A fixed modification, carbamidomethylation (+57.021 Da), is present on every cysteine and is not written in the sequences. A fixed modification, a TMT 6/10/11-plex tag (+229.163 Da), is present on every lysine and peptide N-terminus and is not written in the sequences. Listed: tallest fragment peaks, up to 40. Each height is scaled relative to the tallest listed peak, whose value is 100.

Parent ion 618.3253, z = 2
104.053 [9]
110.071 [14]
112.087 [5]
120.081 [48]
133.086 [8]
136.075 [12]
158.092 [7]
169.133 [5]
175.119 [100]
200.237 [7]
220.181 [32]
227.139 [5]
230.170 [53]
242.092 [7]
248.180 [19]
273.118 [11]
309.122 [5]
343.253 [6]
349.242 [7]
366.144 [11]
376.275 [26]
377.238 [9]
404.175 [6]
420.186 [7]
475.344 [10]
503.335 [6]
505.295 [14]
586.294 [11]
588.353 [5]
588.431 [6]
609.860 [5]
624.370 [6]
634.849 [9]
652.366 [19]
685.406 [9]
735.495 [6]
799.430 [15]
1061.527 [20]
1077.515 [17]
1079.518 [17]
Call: FQFFFDR, probability 0.98
Mods: only the fixed ones
Elemental formula: C59[13C]4H83N12[15N]O13
Precursor error: +1.8 ppm
Bond coverage: 5 of 6
Protein: D-galactarate dehydratase (DQK91_14340, A0A6P1ZDD1)
Species: Oceanidesulfovibrio marinus
Precursor neutral mass: 1234.636 Da
Order not fixed by the main ion series: F5-D6
Identified fragments:
- 175.119: y1
- 377.238: b1
- 505.295: b2
- 652.366: b3
- 799.430: b4
- 1061.527: b6
- 158.092: y1-NH3
- 273.118: y2-NH3
- 420.186: y3-NH3
- 349.242: a1
- 624.370: a3
- 112.087: imm R-NH3
- 120.081: imm F
- 230.170: tag ion

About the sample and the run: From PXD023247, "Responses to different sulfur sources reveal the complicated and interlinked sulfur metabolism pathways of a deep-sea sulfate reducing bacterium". The biological material was derived from Oceanidesulfovibrio marinus. Recorded for this sample: run type: fraction series; strain: CS1; material: cells. Digestion: trypsin. Instrument used: Q Exactive Plus. Fragmentation used: HCD.